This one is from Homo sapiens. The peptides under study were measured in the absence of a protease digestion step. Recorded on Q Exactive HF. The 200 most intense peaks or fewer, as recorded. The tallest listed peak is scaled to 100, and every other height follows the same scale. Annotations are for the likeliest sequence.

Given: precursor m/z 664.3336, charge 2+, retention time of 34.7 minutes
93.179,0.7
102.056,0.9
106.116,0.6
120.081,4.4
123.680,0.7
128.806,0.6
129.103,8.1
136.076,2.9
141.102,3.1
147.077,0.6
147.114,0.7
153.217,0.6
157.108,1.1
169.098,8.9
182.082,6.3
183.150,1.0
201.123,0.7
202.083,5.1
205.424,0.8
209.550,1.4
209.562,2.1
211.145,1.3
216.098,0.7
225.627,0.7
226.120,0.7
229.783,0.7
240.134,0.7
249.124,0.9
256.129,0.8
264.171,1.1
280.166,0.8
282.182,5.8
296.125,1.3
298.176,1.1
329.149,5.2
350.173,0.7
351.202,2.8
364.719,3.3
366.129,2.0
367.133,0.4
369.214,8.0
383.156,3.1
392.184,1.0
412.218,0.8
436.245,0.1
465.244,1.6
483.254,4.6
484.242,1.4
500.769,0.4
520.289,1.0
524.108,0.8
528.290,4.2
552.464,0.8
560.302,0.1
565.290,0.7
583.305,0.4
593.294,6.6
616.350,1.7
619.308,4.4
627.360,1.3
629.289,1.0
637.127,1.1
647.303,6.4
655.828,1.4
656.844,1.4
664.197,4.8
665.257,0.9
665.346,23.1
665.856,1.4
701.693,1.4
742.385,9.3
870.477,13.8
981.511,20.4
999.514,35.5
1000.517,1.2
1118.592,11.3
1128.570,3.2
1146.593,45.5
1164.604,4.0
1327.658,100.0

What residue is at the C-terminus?
Tyrosine, i.e. Y.

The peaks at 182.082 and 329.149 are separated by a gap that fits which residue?
It works out to 147.067, which fits phenylalanine (F) (residue mass 147.068).

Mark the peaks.
mz,ion
182.08,y1 +Y
329.15,y2 +F
528.29,b4
627.36,b5 +V
742.39,b6 +D
870.48,b7 +K
999.51,b8 +E
1146.59,b9 +F
392.18,y6-NH3++
981.51,b8-H2O
1128.57,b9-H2O
565.29,b9-NH3++
1118.59,a9
655.83,precursor-NH3++
1327.66,precursor
102.06,immonium E
120.08,immonium F
136.08,immonium Y
1000.52,b8 M+1

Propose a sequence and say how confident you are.
RQKDVDKEFY (high)

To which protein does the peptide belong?
Ceruloplasmin (CP, P00450), residues 570 to 579.

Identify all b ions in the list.
b4, b5, b6, b7, b8 and b9.